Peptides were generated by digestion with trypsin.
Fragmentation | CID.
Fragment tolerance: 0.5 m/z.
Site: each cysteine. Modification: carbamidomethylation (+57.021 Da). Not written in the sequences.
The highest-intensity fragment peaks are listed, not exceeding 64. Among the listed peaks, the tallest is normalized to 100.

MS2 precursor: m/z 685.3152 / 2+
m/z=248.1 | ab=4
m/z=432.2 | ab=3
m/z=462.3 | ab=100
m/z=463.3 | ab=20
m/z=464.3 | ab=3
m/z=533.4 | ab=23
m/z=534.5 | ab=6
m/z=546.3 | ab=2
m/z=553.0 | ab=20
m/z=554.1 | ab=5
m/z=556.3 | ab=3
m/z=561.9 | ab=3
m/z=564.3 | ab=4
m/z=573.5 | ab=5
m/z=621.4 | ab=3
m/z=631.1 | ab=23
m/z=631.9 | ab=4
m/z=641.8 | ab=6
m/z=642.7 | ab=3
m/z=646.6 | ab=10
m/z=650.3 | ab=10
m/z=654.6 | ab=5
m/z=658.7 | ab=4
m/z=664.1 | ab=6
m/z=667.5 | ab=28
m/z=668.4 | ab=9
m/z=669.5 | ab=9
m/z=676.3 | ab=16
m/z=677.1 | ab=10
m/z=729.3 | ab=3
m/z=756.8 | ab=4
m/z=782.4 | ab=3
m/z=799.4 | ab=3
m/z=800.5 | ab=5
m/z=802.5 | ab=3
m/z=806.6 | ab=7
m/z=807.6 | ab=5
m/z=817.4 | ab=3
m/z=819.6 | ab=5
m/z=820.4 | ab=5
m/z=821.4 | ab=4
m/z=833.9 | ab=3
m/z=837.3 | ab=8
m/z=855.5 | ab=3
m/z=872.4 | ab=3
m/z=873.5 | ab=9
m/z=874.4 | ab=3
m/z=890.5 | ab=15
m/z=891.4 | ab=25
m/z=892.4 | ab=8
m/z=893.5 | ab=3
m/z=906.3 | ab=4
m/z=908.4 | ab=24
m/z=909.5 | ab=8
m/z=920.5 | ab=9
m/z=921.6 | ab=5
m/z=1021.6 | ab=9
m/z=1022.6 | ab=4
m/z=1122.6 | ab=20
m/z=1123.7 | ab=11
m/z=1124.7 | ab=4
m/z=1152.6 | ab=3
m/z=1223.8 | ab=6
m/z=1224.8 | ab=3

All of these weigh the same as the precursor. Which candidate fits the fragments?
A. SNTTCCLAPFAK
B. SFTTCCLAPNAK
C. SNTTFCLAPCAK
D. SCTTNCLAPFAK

SCTTNCLAPFAK, candidate D.

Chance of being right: 99%
Matched peaks:
462.3 → y4
533.4 → y5 +A
646.6 → y6 +L
806.6 → y7 +C
920.5 → y8 +N
1021.6 → y9 +T
1122.6 → y10 +T
561.9 → y10^2
248.1 → b2 +SC
564.3 → b5 +TTN
837.3 → b7 +CL
908.4 → b8 +A
1152.6 → b10 +PF
553.0 → y10-18^2
432.2 → b4-18
546.3 → b5-18
820.4 → b7-17
890.5 → b8-18
891.4 → b8-17
676.3 → precursor-18^2
463.3 → y4 iso1
534.5 → y5 iso1
807.6 → y7 iso1
892.4 → b8-17 iso1
909.5 → b8 iso1
921.6 → y8 iso1
1022.6 → y9 iso1
1123.7 → y10 iso1